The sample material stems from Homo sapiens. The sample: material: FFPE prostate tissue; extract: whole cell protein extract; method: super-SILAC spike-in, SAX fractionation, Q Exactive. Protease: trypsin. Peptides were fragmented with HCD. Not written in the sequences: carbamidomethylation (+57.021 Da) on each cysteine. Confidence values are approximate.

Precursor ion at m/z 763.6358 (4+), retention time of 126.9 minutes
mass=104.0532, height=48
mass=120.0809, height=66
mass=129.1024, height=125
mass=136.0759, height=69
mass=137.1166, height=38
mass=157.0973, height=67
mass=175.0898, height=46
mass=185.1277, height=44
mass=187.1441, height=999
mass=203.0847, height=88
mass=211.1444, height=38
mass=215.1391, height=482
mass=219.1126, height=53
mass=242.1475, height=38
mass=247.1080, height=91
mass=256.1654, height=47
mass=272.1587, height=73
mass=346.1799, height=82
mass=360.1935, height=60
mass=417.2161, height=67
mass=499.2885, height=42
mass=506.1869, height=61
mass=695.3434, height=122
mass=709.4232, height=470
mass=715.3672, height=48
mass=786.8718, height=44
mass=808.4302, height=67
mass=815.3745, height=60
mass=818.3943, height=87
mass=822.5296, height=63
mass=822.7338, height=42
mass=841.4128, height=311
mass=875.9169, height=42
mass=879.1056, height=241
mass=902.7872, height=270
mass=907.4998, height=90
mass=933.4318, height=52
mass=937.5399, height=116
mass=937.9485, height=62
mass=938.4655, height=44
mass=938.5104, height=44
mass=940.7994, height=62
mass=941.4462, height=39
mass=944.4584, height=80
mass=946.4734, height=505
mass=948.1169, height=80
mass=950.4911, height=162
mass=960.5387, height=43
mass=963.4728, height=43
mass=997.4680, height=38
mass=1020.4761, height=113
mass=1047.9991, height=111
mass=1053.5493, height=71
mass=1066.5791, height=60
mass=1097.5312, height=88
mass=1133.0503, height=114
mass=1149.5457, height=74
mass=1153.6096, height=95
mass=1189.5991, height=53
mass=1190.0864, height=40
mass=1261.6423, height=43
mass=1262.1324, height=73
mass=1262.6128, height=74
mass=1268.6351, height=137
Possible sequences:
- TLMALGSLAVTKN[Deamidated]DGHYRGDPNWFMKK	high
Chemical formula: C136H211N37O39S2; Share of listed intensity explained: 59%; From protein: Transgelin (TAGLN, Q01995); Protein positions: 129-155; Organism: Homo sapiens; Order taken from the database: T1-L2, G6-S7, G15-D20, P21-K27
Fragment matches:
* 104.0532 = M immonium
* 120.0809 = F immonium
* 129.1024 = y1-H2O
* 136.0759 = Y immonium
* 175.0898 = int MA-CO
* 185.1277 = int AL
* 187.1441 = a2
* 203.0847 = int MA
* 215.1391 = b2
* 272.1587 = int SLA
* 346.1799 = b3
* 417.2161 = b4
* 818.3943 = y13++
* 841.4128 = y22+++
* 875.9169 = y14++
* 879.1056 = y23+++
* 902.7872 = y24+++
* 933.4318 = y15++
* 946.4734 = y25+++
* 950.4911 = y7
* 997.4680 = y16++
* 1047.9991 = y17++
* 1097.5312 = y18++
* 1133.0503 = y19++
* 1189.5991 = y20++